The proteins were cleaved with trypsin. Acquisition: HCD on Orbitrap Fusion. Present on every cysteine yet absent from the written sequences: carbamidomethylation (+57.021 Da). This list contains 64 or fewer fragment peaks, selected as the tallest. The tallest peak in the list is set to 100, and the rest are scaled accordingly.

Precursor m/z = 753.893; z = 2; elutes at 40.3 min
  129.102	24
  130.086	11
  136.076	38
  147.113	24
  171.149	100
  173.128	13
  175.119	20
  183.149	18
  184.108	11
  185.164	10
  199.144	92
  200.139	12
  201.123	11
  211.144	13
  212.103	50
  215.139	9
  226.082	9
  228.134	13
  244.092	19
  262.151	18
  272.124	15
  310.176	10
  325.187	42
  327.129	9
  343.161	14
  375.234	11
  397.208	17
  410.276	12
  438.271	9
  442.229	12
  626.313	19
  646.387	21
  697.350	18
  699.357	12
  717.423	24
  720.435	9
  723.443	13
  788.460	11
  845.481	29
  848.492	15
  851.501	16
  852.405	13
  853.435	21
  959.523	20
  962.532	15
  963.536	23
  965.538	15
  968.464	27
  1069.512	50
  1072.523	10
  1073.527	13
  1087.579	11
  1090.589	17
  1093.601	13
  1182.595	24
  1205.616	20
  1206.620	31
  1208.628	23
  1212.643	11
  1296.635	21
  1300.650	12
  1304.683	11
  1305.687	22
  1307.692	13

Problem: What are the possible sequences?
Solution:
1) LPNLTDVQTQSYK - high

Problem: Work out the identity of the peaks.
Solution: 129.102 is y1-18, 130.086 is y1-17, 136.076 is immonium Y, 147.113 is y1, 183.149 is a2, 211.144 is b2, 310.176 is y2, 325.187 is b3, 343.161 is int DVQ, 397.208 is y3, 410.276 is a4, 438.271 is b4, 626.313 is y5, 697.350 is y12^2, 853.435 is y7, 968.464 is y8, 1069.512 is y9, 1182.595 is y10, 1296.635 is y11

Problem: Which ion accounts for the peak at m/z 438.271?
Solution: Peak at m/z 438.271, assigned b4: the first 4 residues (LPNL), charge 1+.

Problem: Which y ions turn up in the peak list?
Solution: y1, y2, y3, y5, y7, y8, y9, y10, y11 and y12.

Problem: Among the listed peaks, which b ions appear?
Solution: b2, b3 and b4.

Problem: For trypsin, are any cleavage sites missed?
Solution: There are none.